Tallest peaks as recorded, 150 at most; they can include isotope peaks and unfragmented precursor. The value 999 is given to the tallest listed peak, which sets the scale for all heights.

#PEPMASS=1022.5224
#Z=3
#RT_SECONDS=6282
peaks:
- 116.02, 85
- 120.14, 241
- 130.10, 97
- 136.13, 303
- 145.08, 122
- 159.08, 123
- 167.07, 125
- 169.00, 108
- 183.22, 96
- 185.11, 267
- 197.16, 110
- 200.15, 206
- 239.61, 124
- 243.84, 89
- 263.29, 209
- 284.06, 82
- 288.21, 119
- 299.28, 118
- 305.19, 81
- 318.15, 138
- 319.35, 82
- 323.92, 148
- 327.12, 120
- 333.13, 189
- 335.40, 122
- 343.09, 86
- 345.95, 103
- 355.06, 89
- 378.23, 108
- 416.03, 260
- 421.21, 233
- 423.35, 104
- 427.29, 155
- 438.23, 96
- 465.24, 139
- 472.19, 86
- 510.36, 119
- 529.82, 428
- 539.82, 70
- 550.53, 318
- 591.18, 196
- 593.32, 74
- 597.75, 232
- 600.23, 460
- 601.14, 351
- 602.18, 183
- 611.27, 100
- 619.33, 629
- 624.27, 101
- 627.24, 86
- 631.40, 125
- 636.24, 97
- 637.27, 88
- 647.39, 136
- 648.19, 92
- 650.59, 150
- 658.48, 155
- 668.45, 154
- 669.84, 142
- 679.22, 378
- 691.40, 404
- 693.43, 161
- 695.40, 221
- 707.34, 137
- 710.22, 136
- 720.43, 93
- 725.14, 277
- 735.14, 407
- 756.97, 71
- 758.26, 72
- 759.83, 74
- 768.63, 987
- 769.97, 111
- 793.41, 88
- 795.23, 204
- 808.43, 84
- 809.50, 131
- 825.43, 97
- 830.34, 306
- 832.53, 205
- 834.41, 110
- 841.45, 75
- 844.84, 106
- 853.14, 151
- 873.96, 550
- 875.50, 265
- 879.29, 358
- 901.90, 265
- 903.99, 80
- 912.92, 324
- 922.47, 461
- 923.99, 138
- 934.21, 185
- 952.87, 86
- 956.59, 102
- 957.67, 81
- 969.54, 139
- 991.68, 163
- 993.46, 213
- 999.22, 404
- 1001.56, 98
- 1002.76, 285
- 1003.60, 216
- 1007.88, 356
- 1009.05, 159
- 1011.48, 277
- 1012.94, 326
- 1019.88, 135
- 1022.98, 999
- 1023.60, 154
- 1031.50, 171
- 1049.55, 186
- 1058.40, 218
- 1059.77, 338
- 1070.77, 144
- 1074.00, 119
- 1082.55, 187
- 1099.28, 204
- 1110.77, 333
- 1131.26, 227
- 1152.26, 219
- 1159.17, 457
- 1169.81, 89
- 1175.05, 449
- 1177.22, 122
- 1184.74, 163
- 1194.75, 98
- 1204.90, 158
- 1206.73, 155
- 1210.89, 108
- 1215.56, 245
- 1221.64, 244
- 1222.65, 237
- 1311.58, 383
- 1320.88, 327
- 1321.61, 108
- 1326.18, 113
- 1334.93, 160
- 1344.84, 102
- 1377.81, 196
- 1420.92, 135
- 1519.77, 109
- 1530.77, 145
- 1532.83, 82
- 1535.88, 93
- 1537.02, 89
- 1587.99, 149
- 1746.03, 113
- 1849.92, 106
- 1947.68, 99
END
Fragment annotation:
y2 +WK 333.13
y4 +EE 591.18
y6 +IH 841.45
y8 +GL 1011.48
y9 +V 1110.77
y13 1535.88
y13++ 768.63
y14+++ +L 550.53
y15 +P 1746.03
y15++ 873.96
b3 +N[Deamidated]GD 288.21
b6 +KLA 600.23
b8 +TE 830.34
b10 +LD 1058.40
b10++ 529.82
b11 +Y 1221.64
b12 +V 1320.88
b14 +PL 1530.77
b22++ 1169.81
y1-NH3 130.10
b14-H2O++ 756.97
a2 145.08
b8++ or b4 416.03
immonium Y 136.13
immonium W 159.08
b11 iso1 1222.65
y13 iso1 1537.02
Candidate sequences:
- N[Deamidated]GDKLATELDYVPLPDNVVGLIHEEWK [highly likely]
Modifications: deamidation on N1 | Formula: C139H213N33O45 | Share of listed intensity explained: 24% | Bonds covered: 14 of 26 | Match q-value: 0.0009 | Neutral mass: 3064.545 Da | Residues whose order the peaks leave open: N1-D3, K4-A6, T7-E8, L9-D10, P15-V18, G20-L21, W26-K27

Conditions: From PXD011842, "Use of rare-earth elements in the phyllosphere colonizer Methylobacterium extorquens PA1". Sample organism: Methylorubrum extorquens PA1. Recorded for this sample: strain: PA1; material: bacterial cells. The protease here was trypsin. Mass spectrometer Orbitrap Fusion, fragmentation HCD. MS2 resolution: low (0.5 m/z tolerance).